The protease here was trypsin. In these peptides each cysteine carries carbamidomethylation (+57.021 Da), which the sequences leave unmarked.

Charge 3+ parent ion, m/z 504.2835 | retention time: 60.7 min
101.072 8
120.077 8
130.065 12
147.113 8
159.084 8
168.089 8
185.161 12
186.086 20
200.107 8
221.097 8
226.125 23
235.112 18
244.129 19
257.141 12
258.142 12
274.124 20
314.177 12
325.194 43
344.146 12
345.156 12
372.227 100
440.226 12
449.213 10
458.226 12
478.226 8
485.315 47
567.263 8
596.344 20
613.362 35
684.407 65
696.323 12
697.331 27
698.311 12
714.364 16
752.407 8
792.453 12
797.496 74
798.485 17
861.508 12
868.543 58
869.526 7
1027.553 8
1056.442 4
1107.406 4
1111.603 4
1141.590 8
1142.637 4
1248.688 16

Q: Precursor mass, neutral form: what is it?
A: 1509.829 Da, which is the difference m/z − 1.00728 multiplied by 3.

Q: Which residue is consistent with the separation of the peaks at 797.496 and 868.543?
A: Gap of 71.047 observed, consistent with residue mass 71.037 for alanine (A).

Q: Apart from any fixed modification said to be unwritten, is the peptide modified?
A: The answer is no.

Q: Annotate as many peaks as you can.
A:
101.072	immonium Q
147.113	y1
186.086	b2
258.142	y2-NH3
345.156	int(SWA)
372.227	y3
485.315	y4
596.344	y5-NH3
613.362	y5
684.407	y6
697.331	b7-NH3
714.364	b7
797.496	y7
868.543	y8

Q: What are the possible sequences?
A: ANAISWALAQIPQK (0.99)

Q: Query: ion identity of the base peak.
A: m/z 372.227 is due to y3, that is, the last 3 residues (PQK), charge 1+.

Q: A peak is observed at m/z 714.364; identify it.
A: The peak at m/z 714.364 belongs to b7, i.e. the first 7 residues (ANAISWA), charge 1+.